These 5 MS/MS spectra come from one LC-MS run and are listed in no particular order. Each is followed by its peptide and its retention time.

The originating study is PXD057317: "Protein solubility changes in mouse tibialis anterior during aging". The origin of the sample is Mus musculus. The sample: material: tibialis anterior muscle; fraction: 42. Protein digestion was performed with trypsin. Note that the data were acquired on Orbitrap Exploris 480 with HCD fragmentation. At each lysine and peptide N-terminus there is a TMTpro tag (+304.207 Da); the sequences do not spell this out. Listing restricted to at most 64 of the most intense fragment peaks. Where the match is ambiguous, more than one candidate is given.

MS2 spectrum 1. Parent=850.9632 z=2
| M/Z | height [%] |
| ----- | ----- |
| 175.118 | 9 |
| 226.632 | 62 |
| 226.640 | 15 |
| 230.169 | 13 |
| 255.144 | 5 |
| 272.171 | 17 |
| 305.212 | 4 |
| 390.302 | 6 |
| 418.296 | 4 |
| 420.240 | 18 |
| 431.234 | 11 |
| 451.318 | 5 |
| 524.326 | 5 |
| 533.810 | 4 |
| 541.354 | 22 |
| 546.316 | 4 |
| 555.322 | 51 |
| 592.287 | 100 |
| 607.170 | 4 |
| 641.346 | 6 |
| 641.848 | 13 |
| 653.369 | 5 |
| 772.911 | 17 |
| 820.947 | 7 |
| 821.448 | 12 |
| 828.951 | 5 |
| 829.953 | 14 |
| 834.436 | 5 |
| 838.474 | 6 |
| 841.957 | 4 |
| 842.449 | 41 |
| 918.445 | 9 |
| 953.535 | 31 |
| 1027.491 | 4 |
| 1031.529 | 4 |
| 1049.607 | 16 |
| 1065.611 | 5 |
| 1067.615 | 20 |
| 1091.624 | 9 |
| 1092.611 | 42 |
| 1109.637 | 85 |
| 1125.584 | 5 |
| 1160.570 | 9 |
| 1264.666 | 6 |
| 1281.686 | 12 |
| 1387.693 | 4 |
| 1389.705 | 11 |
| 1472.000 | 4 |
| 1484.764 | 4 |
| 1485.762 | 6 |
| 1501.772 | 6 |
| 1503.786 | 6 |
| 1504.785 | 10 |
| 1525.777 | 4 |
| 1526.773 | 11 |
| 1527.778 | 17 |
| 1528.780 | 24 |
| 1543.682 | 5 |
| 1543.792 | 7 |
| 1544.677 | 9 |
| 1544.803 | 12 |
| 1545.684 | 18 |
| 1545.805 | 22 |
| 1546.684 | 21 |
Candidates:
- DGDPTQIELRPR | very high, 99%
Ion assignments:
m/z 592.287: b3
m/z 1109.637: y9
m/z 555.322: y9 2+
m/z 1092.611: y9-NH3
m/z 842.449: precursor-NH3 2+
m/z 541.354: y4
m/z 420.240: b1
m/z 272.171: y2
m/z 1281.686: y11
m/z 1160.570: b8
m/z 175.118: y1
m/z 918.445: b6
m/z 1091.624: y9-H2O
m/z 1264.666: y11-NH3
m/z 641.346: y11 2+
m/z 255.144: y2-NH3
m/z 524.326: y4-NH3
m/z 653.369: y5-NH3
m/z 546.316: y9-H2O 2+
m/z 305.212: whole tag
m/z 841.957: precursor-H2O 2+
m/z 1031.529: b7
Retention time: 50.1 min

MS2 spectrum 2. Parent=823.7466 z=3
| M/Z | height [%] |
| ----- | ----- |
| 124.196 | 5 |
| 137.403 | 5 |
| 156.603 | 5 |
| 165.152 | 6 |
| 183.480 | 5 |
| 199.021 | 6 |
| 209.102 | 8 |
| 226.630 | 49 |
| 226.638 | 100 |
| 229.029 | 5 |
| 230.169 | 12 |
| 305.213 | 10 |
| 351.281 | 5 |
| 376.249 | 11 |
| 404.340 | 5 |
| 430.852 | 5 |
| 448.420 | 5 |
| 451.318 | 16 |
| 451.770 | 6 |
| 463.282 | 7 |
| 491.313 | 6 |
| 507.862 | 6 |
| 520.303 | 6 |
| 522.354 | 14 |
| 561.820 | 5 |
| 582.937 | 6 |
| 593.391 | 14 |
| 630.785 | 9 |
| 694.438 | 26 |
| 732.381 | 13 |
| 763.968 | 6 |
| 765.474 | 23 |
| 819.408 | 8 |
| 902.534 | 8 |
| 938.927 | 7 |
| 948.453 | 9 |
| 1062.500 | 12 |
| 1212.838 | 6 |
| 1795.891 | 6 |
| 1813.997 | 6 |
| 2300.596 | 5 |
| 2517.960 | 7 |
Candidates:
- ASGPDSENSETSTHATAAK | very high, 99%
Ion assignments:
m/z 694.438: y4
m/z 765.474: y5
m/z 451.318: y1
m/z 522.354: y2
m/z 593.391: y3
m/z 732.381: b5
m/z 1062.500: b8
m/z 376.249: b1
m/z 305.213: whole tag
m/z 948.453: b7
m/z 819.408: b6
m/z 902.534: y6
m/z 938.927: b16 2+
m/z 463.282: b2
m/z 451.770: y6 2+
m/z 520.303: b3
Retention time: 26.3 min

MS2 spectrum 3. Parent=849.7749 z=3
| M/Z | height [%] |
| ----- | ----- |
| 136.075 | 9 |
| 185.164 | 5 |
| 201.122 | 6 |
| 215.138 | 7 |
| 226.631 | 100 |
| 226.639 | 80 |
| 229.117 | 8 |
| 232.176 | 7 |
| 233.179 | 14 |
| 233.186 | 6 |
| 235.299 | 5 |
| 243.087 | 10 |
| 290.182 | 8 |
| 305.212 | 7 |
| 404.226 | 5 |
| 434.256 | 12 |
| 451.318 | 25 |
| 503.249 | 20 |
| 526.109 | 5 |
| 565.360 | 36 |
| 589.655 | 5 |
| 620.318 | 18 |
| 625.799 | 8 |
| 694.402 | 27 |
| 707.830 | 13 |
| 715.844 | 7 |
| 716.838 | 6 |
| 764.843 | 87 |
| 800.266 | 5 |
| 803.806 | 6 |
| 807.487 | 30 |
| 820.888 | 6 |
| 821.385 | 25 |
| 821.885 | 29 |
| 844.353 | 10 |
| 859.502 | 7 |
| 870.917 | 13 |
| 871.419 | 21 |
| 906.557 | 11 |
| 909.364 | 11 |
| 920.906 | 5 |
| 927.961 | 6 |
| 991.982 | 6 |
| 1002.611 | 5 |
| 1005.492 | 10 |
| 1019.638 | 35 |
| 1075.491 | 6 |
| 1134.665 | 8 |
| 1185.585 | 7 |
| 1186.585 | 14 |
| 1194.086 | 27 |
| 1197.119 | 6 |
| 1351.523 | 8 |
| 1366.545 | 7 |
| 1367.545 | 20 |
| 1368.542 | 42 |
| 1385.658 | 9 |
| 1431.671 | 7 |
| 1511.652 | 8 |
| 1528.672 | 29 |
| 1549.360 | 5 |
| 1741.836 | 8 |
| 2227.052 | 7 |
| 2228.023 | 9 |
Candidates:
- EADRNDSGTYDLVLENK | very high, 99%
Ion assignments:
m/z 764.843: b11 2+
m/z 565.360: y2
m/z 1019.638: y6
m/z 807.487: y4
m/z 1528.672: b11
m/z 821.885: b12 2+ isotope
m/z 694.402: y3
m/z 821.385: b12 2+
m/z 451.318: y1
m/z 871.419: b13 2+ isotope
m/z 503.249: b6 2+
m/z 620.318: b3
m/z 870.917: b13 2+
m/z 434.256: b1
m/z 906.557: y5
m/z 1005.492: b6
m/z 136.075: imm Y
m/z 1134.665: y7
m/z 625.799: b9 2+
m/z 229.117: internal DL
m/z 1511.652: b11-NH3
m/z 305.212: whole tag
m/z 1075.491: b7-NH3
m/z 201.122: internal DL-CO
m/z 991.982: b15 2+
m/z 1002.611: y6-NH3
Retention time: 77.0 min

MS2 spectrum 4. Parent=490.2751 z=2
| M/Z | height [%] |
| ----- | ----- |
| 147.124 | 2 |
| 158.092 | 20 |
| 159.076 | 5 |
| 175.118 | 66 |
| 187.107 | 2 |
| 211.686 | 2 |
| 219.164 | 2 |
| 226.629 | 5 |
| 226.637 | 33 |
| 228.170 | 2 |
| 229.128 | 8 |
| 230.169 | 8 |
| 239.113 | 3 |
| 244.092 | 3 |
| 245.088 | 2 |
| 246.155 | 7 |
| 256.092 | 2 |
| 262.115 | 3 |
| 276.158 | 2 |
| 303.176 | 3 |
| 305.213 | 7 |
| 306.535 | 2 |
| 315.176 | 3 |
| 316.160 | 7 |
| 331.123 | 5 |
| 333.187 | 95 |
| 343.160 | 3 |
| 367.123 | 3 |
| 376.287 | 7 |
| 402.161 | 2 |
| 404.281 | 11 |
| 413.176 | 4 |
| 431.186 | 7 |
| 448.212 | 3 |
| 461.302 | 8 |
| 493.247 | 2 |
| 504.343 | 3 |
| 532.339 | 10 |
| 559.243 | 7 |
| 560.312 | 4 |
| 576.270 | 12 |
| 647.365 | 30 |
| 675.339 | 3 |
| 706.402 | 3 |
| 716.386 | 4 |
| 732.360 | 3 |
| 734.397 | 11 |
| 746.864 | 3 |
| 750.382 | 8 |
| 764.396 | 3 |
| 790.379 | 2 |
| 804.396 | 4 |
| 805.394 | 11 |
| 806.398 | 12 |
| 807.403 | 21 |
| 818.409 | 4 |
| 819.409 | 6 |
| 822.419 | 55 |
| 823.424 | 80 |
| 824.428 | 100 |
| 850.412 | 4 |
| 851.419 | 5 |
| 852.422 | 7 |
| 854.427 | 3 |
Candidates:
- VGADSAR | very high, 99%
Ion assignments:
m/z 333.187: y3
m/z 175.118: y1
m/z 647.365: b4
m/z 158.092: y1-NH3
m/z 576.270: y6
m/z 734.397: b5
m/z 404.281: b1
m/z 532.339: b3
m/z 461.302: b2
m/z 229.128: y2-NH3
m/z 316.160: y3-NH3
m/z 305.213: whole tag
m/z 559.243: y6-NH3
m/z 376.287: a1
m/z 246.155: y2
m/z 431.186: y4-NH3
m/z 159.076: internal SA
m/z 331.123: internal GADS
m/z 716.386: b5-H2O
m/z 244.092: internal GAD
m/z 315.176: y3-H2O
m/z 504.343: a3
m/z 706.402: a5
m/z 448.212: y4
Retention time: 11.8 min

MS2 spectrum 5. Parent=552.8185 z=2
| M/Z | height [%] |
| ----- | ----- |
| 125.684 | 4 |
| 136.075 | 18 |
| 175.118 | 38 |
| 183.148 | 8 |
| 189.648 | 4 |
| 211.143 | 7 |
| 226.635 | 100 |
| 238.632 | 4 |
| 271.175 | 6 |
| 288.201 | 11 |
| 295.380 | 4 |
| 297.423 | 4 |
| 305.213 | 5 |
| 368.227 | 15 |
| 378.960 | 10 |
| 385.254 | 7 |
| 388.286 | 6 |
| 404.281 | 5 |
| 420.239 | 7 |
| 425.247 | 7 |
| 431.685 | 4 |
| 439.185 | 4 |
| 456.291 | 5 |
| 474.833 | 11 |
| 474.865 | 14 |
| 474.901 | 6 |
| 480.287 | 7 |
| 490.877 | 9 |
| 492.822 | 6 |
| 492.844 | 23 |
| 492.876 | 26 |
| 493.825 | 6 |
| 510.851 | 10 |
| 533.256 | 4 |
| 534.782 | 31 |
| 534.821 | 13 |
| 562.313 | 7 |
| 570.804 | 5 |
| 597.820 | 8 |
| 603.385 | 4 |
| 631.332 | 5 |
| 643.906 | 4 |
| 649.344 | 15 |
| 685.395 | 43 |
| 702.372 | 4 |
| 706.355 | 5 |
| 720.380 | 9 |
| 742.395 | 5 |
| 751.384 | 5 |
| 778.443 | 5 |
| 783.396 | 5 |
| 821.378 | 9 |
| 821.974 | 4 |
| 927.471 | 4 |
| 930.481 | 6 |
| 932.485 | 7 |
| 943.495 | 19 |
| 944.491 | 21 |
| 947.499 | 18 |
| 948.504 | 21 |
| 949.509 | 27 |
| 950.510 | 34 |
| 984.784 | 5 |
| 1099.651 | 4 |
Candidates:
- DAASAPLR | very high, 99%
Ion assignments:
m/z 685.395: y7
m/z 175.118: y1
m/z 649.344: b4
m/z 368.227: y3-NH3
m/z 288.201: y2
m/z 720.380: b5
m/z 385.254: y3
m/z 420.239: b1
m/z 562.313: b3
m/z 271.175: y2-NH3
m/z 305.213: whole tag
m/z 631.332: b4-H2O
m/z 456.291: y4
m/z 702.372: b5-H2O
Retention time: 22.6 min